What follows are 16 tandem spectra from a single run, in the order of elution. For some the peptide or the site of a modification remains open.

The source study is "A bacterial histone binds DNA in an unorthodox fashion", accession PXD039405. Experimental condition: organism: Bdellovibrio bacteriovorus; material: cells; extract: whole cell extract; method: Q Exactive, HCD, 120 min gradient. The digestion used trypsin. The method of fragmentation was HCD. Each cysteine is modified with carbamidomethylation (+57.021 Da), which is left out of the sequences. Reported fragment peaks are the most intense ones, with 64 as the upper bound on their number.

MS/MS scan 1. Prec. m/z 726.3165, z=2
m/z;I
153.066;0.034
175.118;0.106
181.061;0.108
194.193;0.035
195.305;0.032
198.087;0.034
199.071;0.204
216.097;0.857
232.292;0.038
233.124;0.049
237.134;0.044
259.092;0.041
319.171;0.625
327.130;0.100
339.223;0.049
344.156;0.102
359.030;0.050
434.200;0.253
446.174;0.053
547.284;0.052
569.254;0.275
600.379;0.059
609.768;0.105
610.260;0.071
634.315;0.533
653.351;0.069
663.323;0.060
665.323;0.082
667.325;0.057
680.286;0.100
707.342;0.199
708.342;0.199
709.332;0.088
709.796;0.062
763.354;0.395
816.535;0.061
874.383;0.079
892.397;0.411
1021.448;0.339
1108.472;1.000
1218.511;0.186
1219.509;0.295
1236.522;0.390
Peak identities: 175.118 [y1]; 319.171 [y3]; 434.200 [y4]; 547.284 [y5]; 634.315 [y6]; 763.354 [y7]; 892.397 [y8]; 1021.448 [y9]; 1108.472 [y10]; 1236.522 [y11]; 216.097 [b2]; 344.156 [b3]; 874.383 [y8-H2O]; 1218.511 [y11-H2O]; 1219.509 [y11-NH3]; 609.768 [y11-H2O²⁺]; 610.260 [y11-NH3²⁺]; 198.087 [b2-H2O]; 199.071 [b2-NH3]; 327.130 [b3-NH3]; 259.092 [int. EE]
Putative peptide: SQQSEEESLDGSR, secure
Calculated monoisotopic mass: 1450.6172 Da
Precursor error: +0.9 ppm
Share of listed intensity explained: 77%
Cleavages seen: 10 of 12
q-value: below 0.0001
Stretches of unproven order: S1-Q2, G11-S12

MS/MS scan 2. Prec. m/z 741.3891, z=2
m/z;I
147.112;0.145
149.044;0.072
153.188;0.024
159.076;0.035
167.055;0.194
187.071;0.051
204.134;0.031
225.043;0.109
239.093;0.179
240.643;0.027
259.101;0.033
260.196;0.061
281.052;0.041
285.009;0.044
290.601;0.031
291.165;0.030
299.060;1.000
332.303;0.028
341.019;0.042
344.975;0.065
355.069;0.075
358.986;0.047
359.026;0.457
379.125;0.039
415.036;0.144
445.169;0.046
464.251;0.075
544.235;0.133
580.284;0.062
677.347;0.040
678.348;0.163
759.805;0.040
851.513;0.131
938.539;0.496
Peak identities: 147.112 [y1]; 260.196 [y2]; 851.513 [y9]; 938.539 [y10]; 187.071 [b2]; 445.169 [b5]; 544.235 [b6]; 159.076 [a2]; 259.101 [int. SGN]
Putative peptide: DASGNVSGAGHAVVIK, probable
Calculated monoisotopic mass: 1480.7634 Da
Precursor error: +0.2 ppm
Share of listed intensity explained: 27%
Cleavages seen: 6 of 15
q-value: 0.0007
Protein: Peptidase C1A papain C-terminal domain-containing protein (B9G79_17825, A0A1Z3NCY1)
Location: 300-315
Taxon: Bdellovibrio bacteriovorus
Stretches of unproven order: D1-A2, S3-N5, G8-V14

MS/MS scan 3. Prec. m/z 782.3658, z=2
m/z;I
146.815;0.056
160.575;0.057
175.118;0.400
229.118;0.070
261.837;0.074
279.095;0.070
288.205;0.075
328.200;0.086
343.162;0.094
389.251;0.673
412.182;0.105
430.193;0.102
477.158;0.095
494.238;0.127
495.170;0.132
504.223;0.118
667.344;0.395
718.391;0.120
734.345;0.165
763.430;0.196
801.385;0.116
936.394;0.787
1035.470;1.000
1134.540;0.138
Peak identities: 734.345 [y6]; 936.394 [y8]; 1035.470 [y9]; 1134.540 [y10]; 229.118 [b2]; 343.162 [b3]; 430.193 [b4]; 412.182 [b4-H2O]
Putative peptide: LDNSVVSDNTTRNE, probable
Calculated monoisotopic mass: 1562.7172 Da
Precursor error: -0.1 ppm
Share of listed intensity explained: 47%
Cleavages seen: 6 of 13
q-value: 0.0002
Protein: Pilus formation protein N-terminal domain-containing protein (B9G79_03065, A0A1Z3ND59)
Location: 199-212
Taxon: Bdellovibrio bacteriovorus
Stretches of unproven order: L1-D2, S7-D8, N9-E14

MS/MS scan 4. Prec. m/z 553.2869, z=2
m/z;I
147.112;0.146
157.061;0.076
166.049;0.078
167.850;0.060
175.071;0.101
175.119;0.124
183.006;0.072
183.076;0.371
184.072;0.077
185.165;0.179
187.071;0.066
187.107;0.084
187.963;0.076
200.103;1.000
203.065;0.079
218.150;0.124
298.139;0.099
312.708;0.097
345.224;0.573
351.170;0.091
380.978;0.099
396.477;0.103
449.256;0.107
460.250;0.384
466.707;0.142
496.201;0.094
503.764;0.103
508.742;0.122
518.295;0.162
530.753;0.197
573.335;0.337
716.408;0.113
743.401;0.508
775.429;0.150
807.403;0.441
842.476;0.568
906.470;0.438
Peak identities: 175.119 [y1]; 345.224 [y3]; 460.250 [y4]; 573.335 [y5]; 807.403 [y7]; 906.470 [y8]; 200.103 [b2]; 743.401 [y7-CH4SO]; 842.476 [y8-CH4SO]; 183.076 [b2-NH3]; 187.107 [int. VS]
Putative peptide: AQVSM(ox)LDGIR, secure
Calculated monoisotopic mass: 1104.5597 Da
Precursor error: -0.4 ppm
Share of listed intensity explained: 63%
Cleavages seen: 6 of 9
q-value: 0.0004
Protein: Ribosome-recycling factor (frr, P61302)
Location: 33-42
Taxon: Bdellovibrio bacteriovorus
Stretches of unproven order: A1-Q2, S4-M5, G8-I9

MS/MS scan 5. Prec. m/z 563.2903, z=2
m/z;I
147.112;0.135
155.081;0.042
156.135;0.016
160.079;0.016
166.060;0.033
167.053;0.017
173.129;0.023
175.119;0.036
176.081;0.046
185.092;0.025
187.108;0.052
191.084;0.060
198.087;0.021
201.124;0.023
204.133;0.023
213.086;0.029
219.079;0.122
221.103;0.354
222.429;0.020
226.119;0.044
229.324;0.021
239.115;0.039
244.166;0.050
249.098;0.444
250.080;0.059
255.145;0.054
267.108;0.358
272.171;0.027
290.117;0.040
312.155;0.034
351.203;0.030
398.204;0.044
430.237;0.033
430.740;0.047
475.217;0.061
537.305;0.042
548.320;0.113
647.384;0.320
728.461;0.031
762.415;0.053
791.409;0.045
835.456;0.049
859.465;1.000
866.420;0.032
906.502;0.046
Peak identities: 175.119 [y1]; 272.171 [y2]; 548.320 [y4]; 647.384 [y5]; 762.415 [y6]; 859.465 [y7]; 430.237 [y7²⁺]; 267.108 [b2]; 255.145 [y2-NH3]; 249.098 [b2-H2O]; 239.115 [a2]; 185.092 [int. PD-CO]; 213.086 [int. PD]; 312.155 [int. PDV]; 475.217 [int. PDVY]
Putative peptide: EHPDVYIPR, secure
Calculated monoisotopic mass: 1124.5615 Da
Precursor error: +4.1 ppm
Share of listed intensity explained: 62%
Cleavages seen: 6 of 8
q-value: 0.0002
Protein: Ribonuclease R (rnr, A0A1Z3NC29)
Location: 27-35
Taxon: Bdellovibrio bacteriovorus
Stretches of unproven order: E1-H2, Y6-I7

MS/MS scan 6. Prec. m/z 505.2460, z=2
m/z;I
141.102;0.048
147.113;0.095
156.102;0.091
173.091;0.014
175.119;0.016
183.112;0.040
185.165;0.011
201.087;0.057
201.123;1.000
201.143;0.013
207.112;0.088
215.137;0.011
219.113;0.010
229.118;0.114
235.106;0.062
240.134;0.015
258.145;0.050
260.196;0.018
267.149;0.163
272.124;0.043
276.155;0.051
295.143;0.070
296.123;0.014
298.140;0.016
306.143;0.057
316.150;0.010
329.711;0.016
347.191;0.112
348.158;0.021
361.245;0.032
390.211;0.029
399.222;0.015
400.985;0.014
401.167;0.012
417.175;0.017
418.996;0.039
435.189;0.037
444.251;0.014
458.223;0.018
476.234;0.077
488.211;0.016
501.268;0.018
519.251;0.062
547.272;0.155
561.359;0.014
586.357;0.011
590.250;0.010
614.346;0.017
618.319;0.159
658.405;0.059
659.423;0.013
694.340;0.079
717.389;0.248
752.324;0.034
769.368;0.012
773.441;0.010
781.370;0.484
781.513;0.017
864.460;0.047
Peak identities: 147.113 [y1]; 276.155 [y2]; 347.191 [y3]; 476.234 [y4]; 547.272 [y5]; 694.340 [y6]; 781.370 [y7]; 229.118 [b2]; 316.150 [b3]; 258.145 [y2-H2O]; 458.223 [y4-H2O]; 298.140 [b3-H2O]; 201.123 [a2]; 173.091 [int. AE-CO]; 201.087 [int. AE]; 207.112 [int. SF-CO]; 219.113 [int. FA]; 235.106 [int. SF]; 272.124 [int. AEA]; 306.143 [int. SFA]; 401.167 [int. AEAE]; 435.189 [int. SFAE]
Putative peptide: DISFAEAEK, secure
Calculated monoisotopic mass: 1008.4764 Da
Precursor error: +1.0 ppm
Share of listed intensity explained: 64%
Cleavages seen: 7 of 8
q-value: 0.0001
Protein: FecR protein domain-containing protein (Bd2405, Q6MKI5)
Location: 463-471
Taxon: Bdellovibrio bacteriovorus
Stretches of unproven order: D1-I2

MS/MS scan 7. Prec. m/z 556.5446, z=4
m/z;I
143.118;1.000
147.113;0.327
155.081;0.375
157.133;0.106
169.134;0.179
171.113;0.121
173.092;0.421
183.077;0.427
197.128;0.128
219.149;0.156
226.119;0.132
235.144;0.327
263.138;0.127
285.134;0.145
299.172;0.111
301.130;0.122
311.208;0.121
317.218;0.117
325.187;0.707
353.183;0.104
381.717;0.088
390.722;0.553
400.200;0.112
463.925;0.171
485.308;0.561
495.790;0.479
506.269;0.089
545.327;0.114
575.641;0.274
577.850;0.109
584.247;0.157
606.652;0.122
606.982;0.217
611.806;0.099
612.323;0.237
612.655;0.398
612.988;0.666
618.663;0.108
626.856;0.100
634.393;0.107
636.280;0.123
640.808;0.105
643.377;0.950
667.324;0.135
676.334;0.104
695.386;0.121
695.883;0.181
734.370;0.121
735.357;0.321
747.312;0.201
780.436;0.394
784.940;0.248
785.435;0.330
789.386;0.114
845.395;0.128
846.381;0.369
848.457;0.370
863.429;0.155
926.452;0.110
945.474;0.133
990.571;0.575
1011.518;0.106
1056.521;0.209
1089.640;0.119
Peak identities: 147.113 [y1]; 317.218 [y3]; 485.308 [y5]; 643.377 [y7]; 780.436 [y8]; 390.722 [y8²⁺]; 990.571 [y10]; 495.790 [y10²⁺]; 1089.640 [y11]; 545.327 [y11²⁺]; 626.856 [y12²⁺]; 695.386 [y13²⁺]; 463.925 [y13³⁺]; 575.641 [y16³⁺]; 381.717 [y8-H2O²⁺]; 183.077 [b2-H2O]; 353.183 [b4-H2O]; 173.092 [a2]; 226.119 [int. PAG]; 299.172 [int. GIQ]; 400.200 [int. HYV]; 506.269 [int. PLHSA]; 695.883 [y13²⁺ iso1]
Putative peptide: EAGIQSTFHYVPLHSAPAGLK, secure
Calculated monoisotopic mass: 2222.1484 Da
Precursor error: +0.4 ppm
Share of listed intensity explained: 41%
Cleavages seen: 10 of 20
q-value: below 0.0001
Protein: Lipopolysaccharide biosynthesis protein (rffA, Q6MLY2)
Location: 312-332
Taxon: Bdellovibrio bacteriovorus
Stretches of unproven order: E1-Q5, S6-F8, P12-L13, S15-A16, P17-A18, G19-L20

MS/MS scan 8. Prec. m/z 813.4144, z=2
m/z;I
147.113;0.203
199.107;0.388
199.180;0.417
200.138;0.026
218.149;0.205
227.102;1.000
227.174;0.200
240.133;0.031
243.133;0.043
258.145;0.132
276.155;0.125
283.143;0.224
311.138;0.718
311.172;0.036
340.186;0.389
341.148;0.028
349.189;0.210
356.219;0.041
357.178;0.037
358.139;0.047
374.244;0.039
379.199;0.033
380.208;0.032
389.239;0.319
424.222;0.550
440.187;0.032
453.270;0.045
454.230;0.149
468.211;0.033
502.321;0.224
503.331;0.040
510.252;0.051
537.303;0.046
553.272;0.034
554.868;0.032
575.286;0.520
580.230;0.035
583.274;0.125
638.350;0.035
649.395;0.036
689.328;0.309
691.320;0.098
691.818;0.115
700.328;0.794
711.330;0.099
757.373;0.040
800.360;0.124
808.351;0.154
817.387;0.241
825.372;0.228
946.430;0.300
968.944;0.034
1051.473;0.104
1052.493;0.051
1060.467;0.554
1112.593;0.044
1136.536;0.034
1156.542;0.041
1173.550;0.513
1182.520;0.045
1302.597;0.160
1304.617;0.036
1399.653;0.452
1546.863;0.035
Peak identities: 147.113 [y1]; 218.149 [y2]; 349.189 [y3]; 575.286 [y5]; 689.328 [y6]; 817.387 [y7]; 946.430 [y8]; 1060.467 [y9]; 1173.550 [y10]; 1302.597 [y11]; 1399.653 [y12]; 700.328 [y12²⁺]; 227.174 [b2]; 453.270 [b4]; 200.138 [y2-H2O]; 800.360 [y7-NH3]; 691.320 [y12-H2O²⁺]; 691.818 [y12-NH3²⁺]; 199.180 [a2]; 199.107 [int. PE-CO]; 227.102 [int. PE]; 243.133 [int. EL]; 340.186 [int. LPE]; 341.148 [int. NPE]; 357.178 [int. ELN]; 454.230 [int. PELN]; 583.274 [int. PELNE]; 711.330 [int. PELNEQ]
Putative peptide: ILPELNEQNPEMAK, secure
Calculated monoisotopic mass: 1624.8131 Da
Precursor error: +0.7 ppm
Share of listed intensity explained: 67%
Cleavages seen: 11 of 13
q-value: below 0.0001
Protein: Multidrug ABC transporter substrate-binding protein (B9G79_10180, A0A1Z3N8X6)
Location: 229-242
Taxon: Bdellovibrio bacteriovorus
Stretches of unproven order: P10-E11

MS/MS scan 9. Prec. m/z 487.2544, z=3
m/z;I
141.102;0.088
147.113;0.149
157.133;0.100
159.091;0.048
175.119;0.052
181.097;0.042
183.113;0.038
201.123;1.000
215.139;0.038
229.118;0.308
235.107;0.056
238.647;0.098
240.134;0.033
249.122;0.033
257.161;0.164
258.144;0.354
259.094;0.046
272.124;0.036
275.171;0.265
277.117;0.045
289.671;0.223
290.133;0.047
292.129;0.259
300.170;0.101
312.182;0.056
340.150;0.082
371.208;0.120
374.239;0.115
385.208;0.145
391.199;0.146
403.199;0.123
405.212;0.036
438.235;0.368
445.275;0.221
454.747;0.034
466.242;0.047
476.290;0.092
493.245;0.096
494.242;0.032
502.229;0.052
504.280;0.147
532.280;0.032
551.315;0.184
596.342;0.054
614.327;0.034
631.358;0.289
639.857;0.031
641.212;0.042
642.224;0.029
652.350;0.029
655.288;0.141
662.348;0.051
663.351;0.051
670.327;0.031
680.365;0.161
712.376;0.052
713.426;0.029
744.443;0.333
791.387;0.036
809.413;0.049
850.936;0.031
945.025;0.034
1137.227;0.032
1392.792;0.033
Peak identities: 147.113 [y1]; 275.171 [y2]; 438.235 [y3]; 551.315 [y4]; 680.365 [y5]; 809.413 [y6]; 405.212 [y6²⁺]; 391.199 [b3]; 504.280 [b4]; 257.161 [y2-H2O]; 258.144 [y2-NH3]; 662.348 [y5-H2O]; 791.387 [y6-H2O]; 476.290 [a4]
Putative peptide: FKDIFEEIYQK, secure
Calculated monoisotopic mass: 1458.7395 Da
Precursor error: +1.3 ppm
Share of listed intensity explained: 30%
Cleavages seen: 8 of 10
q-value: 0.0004
Protein: Isocitrate dehydrogenase [NADP] (B9G79_01070, A0A1Z3N448)
Location: 222-232
Taxon: Bdellovibrio bacteriovorus
Stretches of unproven order: F1-D3

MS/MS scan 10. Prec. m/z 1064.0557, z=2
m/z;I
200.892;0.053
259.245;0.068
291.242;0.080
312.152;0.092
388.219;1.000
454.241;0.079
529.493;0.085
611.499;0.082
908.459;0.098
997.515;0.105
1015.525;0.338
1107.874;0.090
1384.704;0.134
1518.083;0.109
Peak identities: 388.219 [y4]; 1015.525 [y11]; 1384.704 [b15]; 997.515 [y11-H2O]; 312.152 [b3-H2O]
Putative peptide: EISVSQVAAQVGASGQNIPSGK, uncertain

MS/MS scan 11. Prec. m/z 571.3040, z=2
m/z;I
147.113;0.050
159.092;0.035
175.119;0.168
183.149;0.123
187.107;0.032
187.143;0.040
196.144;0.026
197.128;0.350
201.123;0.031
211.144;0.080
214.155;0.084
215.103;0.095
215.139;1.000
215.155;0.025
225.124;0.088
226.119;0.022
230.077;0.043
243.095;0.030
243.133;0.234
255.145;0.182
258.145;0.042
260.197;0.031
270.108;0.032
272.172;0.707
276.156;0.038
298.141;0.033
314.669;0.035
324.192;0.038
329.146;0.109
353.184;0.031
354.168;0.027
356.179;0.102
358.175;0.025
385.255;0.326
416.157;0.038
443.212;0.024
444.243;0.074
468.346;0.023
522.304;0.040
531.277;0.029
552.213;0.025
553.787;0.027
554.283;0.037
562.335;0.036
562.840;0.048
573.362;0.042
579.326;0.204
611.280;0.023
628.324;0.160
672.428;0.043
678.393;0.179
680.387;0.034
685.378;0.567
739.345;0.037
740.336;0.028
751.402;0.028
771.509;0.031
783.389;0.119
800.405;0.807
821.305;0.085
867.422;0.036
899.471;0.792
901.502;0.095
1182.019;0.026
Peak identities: 175.119 [y1]; 272.172 [y2]; 385.255 [y3]; 685.378 [y5]; 800.405 [y6]; 899.471 [y7]; 243.133 [b2]; 255.145 [y2-NH3]; 225.124 [b2-H2O]; 324.192 [b3-H2O]; 739.345 [b6-H2O]; 215.139 [a2]; 183.149 [int. LP-CO]; 187.107 [int. VD-CO]; 211.144 [int. LP]; 215.103 [int. VD]; 230.077 [int. DN]; 329.146 [int. VDN]; 416.157 [int. DNW]; 159.092 [imm. W]
Putative peptide: EIVDNWLPR, secure
Calculated monoisotopic mass: 1140.5928 Da
Precursor error: +0.6 ppm
Share of listed intensity explained: 68%
Cleavages seen: 6 of 8
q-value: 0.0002
Stretches of unproven order: E1-I2, N5-W6

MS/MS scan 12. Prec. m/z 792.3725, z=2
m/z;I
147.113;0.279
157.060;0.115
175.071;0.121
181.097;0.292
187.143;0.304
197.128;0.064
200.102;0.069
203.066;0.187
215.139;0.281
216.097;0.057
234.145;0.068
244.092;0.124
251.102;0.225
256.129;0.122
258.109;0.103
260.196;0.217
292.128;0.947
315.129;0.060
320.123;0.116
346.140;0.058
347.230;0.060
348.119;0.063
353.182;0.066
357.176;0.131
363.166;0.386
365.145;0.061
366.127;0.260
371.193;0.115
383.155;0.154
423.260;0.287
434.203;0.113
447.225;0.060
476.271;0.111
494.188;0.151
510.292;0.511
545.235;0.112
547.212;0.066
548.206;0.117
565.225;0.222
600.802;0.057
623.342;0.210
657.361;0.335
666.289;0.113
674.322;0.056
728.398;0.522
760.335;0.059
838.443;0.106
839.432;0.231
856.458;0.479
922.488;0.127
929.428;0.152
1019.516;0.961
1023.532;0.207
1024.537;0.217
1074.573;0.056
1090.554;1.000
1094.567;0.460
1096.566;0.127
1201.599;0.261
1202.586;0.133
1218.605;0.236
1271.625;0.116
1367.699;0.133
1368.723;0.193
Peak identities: 147.113 [y1]; 260.196 [y2]; 423.260 [y3]; 510.292 [y4]; 657.361 [y5]; 728.398 [y6]; 856.458 [y7]; 1019.516 [y8]; 1090.554 [y9]; 1218.605 [y10]; 203.066 [b2]; 366.127 [b3]; 494.188 [b4]; 565.225 [b5]; 838.443 [y7-H2O]; 839.432 [y7-NH3]; 600.802 [y10-H2O²⁺]; 348.119 [b3-H2O]; 547.212 [b5-H2O]; 175.071 [a2]; 200.102 [int. QA]; 251.102 [int. SY]; 292.128 [int. YQ]; 363.166 [int. YQA]; 434.203 [int. AYQA]
Putative peptide: SDYQAYQAFSYLK, secure
Calculated monoisotopic mass: 1582.7304 Da
Precursor error: +0.0 ppm
Share of listed intensity explained: 60%
Cleavages seen: 11 of 12
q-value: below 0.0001
Protein: Peptidase S41 (AZI86_05810, A0A150WQI4)
Location: 437-449
Taxon: Bdellovibrio bacteriovorus
Stretches of unproven order: S1-D2
Likely also present: ITSSVATEAVFELSK, charge 2, m/z 791.42; its peaks: 215.139 [b2]; 234.145 [y2]; 347.230 [y3]; 476.271 [y4]; 623.342 [y5]; 922.488 [y8]; 1023.532 [y9]; 1094.567 [y10]; 1367.699 [y13]

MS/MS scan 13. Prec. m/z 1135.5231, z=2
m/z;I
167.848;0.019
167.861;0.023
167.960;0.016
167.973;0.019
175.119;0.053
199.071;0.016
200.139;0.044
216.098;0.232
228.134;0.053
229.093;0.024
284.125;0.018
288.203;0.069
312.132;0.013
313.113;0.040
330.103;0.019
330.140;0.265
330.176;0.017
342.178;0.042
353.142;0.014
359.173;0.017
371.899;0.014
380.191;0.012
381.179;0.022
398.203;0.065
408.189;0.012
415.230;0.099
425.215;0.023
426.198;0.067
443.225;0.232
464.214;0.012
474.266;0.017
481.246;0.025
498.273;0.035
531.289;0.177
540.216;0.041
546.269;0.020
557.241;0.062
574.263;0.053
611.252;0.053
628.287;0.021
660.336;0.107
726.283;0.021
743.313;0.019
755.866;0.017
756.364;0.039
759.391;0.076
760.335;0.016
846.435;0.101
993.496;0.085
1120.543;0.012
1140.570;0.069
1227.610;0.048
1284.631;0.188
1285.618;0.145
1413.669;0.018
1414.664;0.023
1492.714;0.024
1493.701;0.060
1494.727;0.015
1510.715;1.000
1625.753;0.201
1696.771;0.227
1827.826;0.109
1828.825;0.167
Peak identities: 175.119 [y1]; 288.203 [y2]; 474.266 [y4]; 531.289 [y5]; 660.336 [y6]; 759.391 [y7]; 846.435 [y8]; 993.496 [y9]; 1140.570 [y10]; 1227.610 [y11]; 1284.631 [y12]; 1413.669 [y13]; 1510.715 [y14]; 755.866 [y14²⁺]; 1625.753 [y15]; 1696.771 [y16]; 1827.826 [y17]; 216.098 [b2]; 330.140 [b3]; 443.225 [b4]; 574.263 [b5]; 760.335 [b7]; 1492.714 [y14-H2O]; 1493.701 [y14-NH3]; 199.071 [b2-NH3]; 312.132 [b3-H2O]; 313.113 [b3-NH3]; 425.215 [b4-H2O]; 426.198 [b4-NH3]; 557.241 [b5-NH3]; 628.287 [b6-NH3]; 743.313 [b7-NH3]; 415.230 [a4]; 546.269 [a5]; 200.139 [int. NL-CO]; 228.134 [int. NL]; 229.093 [int. NN]; 284.125 [int. ADP]; 342.178 [int. NNL]; 359.173 [int. NLM]; 481.246 [int. FFSV]; 1414.664 [y13 iso1]; 1828.825 [y17 iso1]
Putative peptide: TNNLMADPEGSFFSVEGGEIR, secure
Calculated monoisotopic mass: 2269.0321 Da
Precursor error: -0.2 ppm
Share of listed intensity explained: 87%
Cleavages seen: 18 of 20
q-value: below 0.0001
Protein: Ferrichrome outer membrane transporter/phage receptor (fhuA, P06971)
Location: 579-599
Taxon: Escherichia coli
Stretches of unproven order: T1-N2, G18-E19

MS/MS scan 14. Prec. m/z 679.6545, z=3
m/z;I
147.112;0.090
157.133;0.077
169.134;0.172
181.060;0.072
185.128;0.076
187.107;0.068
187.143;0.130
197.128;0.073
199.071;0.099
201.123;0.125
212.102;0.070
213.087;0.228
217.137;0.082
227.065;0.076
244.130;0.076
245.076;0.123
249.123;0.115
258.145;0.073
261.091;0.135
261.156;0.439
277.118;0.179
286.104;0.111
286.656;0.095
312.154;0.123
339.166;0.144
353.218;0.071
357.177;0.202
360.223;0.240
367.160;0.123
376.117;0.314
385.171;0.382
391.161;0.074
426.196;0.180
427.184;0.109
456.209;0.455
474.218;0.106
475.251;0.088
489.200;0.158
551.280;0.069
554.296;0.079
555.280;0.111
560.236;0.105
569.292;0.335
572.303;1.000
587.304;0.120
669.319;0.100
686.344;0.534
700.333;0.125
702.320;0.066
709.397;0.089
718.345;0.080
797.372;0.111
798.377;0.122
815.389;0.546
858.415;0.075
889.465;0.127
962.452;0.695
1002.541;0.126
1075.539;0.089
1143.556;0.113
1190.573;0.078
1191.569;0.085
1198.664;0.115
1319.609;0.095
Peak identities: 147.112 [y1]; 261.156 [y2]; 360.223 [y3]; 475.251 [y4]; 572.303 [y5]; 286.656 [y5²⁺]; 686.344 [y6]; 815.389 [y7]; 962.452 [y8]; 1075.539 [y9]; 1190.573 [y10]; 1319.609 [y11]; 474.218 [b5]; 587.304 [b6]; 718.345 [b7]; 244.130 [y2-NH3]; 554.296 [y5-H2O]; 555.280 [y5-NH3]; 669.319 [y6-NH3]; 797.372 [y7-H2O]; 858.415 [y15-H2O²⁺]; 199.071 [b2-H2O]; 286.104 [b3-H2O]; 385.171 [b4-H2O]; 456.209 [b5-H2O]; 569.292 [b6-H2O]; 700.333 [b7-H2O]; 157.133 [int. AL-CO]; 185.128 [int. AL]; 187.107 [int. SV]; 212.102 [int. NP]; 213.087 [int. PD]; 227.065 [int. ED-H2O]; 245.076 [int. ED]; 249.123 [int. FE-CO]; 258.145 [int. SVA]; 261.091 [int. ME]; 277.118 [int. FE]; 312.154 [int. PDV]; 376.117 [int. MED]; 391.161 [int. FEN]; 426.196 [int. NPDV]; 489.200 [int. LMED]; 1191.569 [y10 iso1]
Putative peptide: ESSVALMEDLFENPDVNK, secure
Calculated monoisotopic mass: 2035.9408 Da
Precursor error: +0.4 ppm
Share of listed intensity explained: 79%
Cleavages seen: 13 of 17
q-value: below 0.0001
Stretches of unproven order: E1-A5

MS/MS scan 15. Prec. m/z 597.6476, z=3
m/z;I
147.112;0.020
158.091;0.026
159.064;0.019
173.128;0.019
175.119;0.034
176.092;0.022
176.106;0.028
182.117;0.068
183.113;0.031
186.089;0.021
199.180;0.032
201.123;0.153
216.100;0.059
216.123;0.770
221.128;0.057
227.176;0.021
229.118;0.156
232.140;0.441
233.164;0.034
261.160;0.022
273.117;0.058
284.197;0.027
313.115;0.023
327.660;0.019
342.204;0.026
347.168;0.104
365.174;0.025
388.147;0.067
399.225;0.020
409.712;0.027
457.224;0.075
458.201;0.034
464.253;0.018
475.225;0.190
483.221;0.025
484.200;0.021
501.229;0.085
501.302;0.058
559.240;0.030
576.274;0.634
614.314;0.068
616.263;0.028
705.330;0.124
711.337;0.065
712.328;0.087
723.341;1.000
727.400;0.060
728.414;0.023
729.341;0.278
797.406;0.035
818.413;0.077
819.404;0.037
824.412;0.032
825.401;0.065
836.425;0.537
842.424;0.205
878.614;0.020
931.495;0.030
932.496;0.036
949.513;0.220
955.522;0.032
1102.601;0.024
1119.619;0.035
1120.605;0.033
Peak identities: 175.119 [y1]; 232.140 [y2]; 347.168 [y3]; 475.225 [y4]; 576.274 [y5]; 723.341 [y6]; 836.425 [y7]; 949.513 [y8]; 1119.619 [y10]; 229.118 [b2]; 342.204 [b3]; 457.224 [b4]; 729.341 [b7]; 842.424 [b8]; 158.091 [y1-NH3]; 458.201 [y4-NH3]; 559.240 [y5-NH3]; 705.330 [y6-H2O]; 818.413 [y7-H2O]; 819.404 [y7-NH3]; 409.712 [y7-H2O²⁺]; 931.495 [y8-H2O]; 711.337 [b7-H2O]; 824.412 [b8-H2O]; 825.401 [b8-NH3]; 201.123 [a2]; 186.089 [int. QG]; 199.180 [int. LL-CO]; 216.100 [int. SQ]; 227.176 [int. LL]; 233.164 [int. LF-CO]; 261.160 [int. LF]; 273.117 [int. SQG]; 284.197 [int. GLL]; 388.147 [int. DSQG]
Putative peptide: LDIDSQGLLLFTQDGR, secure
Calculated monoisotopic mass: 1789.9210 Da
Precursor error: -0.0 ppm
Share of listed intensity explained: 74%
Cleavages seen: 13 of 15
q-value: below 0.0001
Stretches of unproven order: L1-D2, S5-Q6

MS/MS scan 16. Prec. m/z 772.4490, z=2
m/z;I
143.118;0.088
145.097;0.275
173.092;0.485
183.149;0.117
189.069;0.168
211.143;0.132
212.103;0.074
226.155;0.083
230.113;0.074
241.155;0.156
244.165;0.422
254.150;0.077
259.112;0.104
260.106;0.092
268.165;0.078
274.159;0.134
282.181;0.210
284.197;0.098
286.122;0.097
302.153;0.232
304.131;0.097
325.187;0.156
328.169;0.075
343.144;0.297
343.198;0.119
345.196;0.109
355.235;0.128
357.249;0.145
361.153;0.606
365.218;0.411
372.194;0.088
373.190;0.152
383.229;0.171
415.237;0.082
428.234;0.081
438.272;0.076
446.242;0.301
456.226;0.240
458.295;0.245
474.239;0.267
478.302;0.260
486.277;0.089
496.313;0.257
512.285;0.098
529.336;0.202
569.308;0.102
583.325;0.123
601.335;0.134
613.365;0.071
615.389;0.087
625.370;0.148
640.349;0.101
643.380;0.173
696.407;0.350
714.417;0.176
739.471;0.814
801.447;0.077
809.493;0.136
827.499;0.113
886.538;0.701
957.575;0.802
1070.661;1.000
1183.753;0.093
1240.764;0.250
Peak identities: 244.165 [y2]; 357.249 [y3]; 458.295 [y4]; 529.336 [y5]; 739.471 [y7]; 886.538 [y8]; 957.575 [y9]; 1070.661 [y10]; 1183.753 [y11]; 1240.764 [y12]; 173.092 [b2]; 304.131 [b3]; 361.153 [b4]; 474.239 [b5]; 226.155 [y2-H2O]; 286.122 [b3-H2O]; 343.144 [b4-H2O]; 456.226 [b5-H2O]; 569.308 [b6-H2O]; 640.349 [b7-H2O]; 145.097 [a2]; 446.242 [a5]; 183.149 [int. PL-CO]; 189.069 [int. MG]; 211.143 [int. PL]; 260.106 [int. AMG]; 282.181 [int. PLA]; 284.197 [int. GIL]; 302.153 [int. MGI]; 355.235 [int. GILA]; 373.190 [int. AMGI]; 383.229 [int. PLAT]; 415.237 [int. MGIL]; 496.313 [int. PLATL]
Putative peptide: TAMGILAFPLATLPK, secure
Calculated monoisotopic mass: 1542.8844 Da
Precursor error: -0.6 ppm
Share of listed intensity explained: 71%
Cleavages seen: 11 of 14
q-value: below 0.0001
Protein: Selenide, water dikinase (selD, Q6MK42)
Location: 101-115
Taxon: Bdellovibrio bacteriovorus
Stretches of unproven order: T1-A2, P9-L10, P14-K15